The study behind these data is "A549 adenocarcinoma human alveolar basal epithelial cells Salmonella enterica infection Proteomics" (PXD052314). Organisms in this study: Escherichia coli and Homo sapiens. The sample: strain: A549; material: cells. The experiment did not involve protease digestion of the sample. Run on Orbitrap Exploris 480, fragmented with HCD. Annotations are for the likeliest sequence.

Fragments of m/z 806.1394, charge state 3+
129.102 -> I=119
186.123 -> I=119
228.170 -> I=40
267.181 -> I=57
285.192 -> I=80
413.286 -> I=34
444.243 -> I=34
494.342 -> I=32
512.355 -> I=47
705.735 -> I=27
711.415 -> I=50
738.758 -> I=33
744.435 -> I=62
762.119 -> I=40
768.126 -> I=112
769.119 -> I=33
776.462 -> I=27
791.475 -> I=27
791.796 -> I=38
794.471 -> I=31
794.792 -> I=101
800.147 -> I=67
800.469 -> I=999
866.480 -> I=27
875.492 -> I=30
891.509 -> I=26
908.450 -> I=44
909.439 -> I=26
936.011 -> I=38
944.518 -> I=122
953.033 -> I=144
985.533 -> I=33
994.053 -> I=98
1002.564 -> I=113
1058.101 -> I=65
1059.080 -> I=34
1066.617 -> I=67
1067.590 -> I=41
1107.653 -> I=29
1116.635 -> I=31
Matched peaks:
- 891.509: y8
- 953.033: y18²⁺
- 1002.564: y19²⁺
- 1066.617: y20²⁺
- 711.415: y20³⁺
- 744.435: y21³⁺
- 186.123: b2
- 285.192: b3
- 413.286: b4
- 512.355: b5
- 866.480: y16-NH3²⁺
- 944.518: y18-NH3²⁺
- 994.053: y19-NH3²⁺
- 1058.101: y20-NH3²⁺
- 267.181: b3-H2O
- 494.342: b5-H2O
- 800.469: p-NH3³⁺
- 228.170: internal KV
Peptide call: GKVKVGVNGFGRIGRLVTRAAFN
Conf.: low, 60%
Neutral mass: 2415.396 Da